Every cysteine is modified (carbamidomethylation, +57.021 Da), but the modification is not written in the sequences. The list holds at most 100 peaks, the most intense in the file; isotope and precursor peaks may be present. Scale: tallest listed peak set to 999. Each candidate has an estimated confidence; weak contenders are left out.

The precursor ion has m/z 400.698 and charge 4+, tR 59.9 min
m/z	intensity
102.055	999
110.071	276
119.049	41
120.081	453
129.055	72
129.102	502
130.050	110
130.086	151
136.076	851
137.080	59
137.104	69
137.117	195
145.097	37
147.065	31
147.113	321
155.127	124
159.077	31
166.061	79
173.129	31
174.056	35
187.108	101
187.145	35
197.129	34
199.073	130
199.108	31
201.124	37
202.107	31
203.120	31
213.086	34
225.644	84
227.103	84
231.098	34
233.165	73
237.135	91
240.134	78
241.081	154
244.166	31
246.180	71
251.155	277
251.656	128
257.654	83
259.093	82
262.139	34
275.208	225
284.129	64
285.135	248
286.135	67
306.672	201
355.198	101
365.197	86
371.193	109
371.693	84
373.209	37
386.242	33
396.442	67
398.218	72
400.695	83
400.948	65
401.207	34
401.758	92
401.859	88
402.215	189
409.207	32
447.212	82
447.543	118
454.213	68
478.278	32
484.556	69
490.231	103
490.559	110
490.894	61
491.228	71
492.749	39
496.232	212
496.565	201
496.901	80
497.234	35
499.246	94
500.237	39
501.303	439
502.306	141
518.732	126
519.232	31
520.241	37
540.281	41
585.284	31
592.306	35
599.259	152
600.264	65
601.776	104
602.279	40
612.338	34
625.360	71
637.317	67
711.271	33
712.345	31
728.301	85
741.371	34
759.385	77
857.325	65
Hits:
1. LFHANEEEEPEKK - firm, 99%
Modified residues: none
Molecular formula: C70H106N18O25
From protein: Neuron navigator 1 (NAV1, Q8NEY1)
Residues: 1293-1305
Neutral mass: 1598.763 Da
Order not fixed by the main ion series: A4-E6, P10-E11
Peak identities: 147.113 = y1, 275.208 = y2, 501.303 = y4, 251.155 = y4 2+, 759.385 = y6, 601.776 = y10 2+, 447.212 = y11 3+, 496.232 = y12 3+, 398.218 = b3, 712.345 = b6, 129.102 = y1-H2O, 130.086 = y1-NH3, 386.242 = y3-H2O, 612.338 = y5-H2O, 306.672 = y5-H2O 2+, 741.371 = y6-H2O, 371.193 = y6-H2O 2+, 500.237 = y8-H2O 2+, 233.165 = a2, 396.442 = prec-NH3 4+, 400.695 = prec 4+, 355.198 = int. PEK, 102.055 = imm. E, 110.071 = imm. H, 120.081 = imm. F, 251.656 = y4 2+ M+1, 371.693 = y6-H2O 2+ M+1, 400.948 = prec 4+ M+1, 447.543 = y11 3+ M+1, 496.565 = y12 3+ M+1, 496.901 = y12 3+ M+2, 497.234 = y12 3+ M+3, 502.306 = y4 M+1, 602.279 = y10 2+ M+1

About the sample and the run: The biological material was derived from Homo sapiens. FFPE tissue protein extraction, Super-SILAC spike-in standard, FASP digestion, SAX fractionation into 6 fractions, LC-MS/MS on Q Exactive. Recorded for this sample: material: prostate tissue (FFPE); method: Super-SILAC spike-in, Q Exactive; extract: whole cell protein extract, FASP, SAX fractionated. The digestion used trypsin. Fragmentation mode: HCD.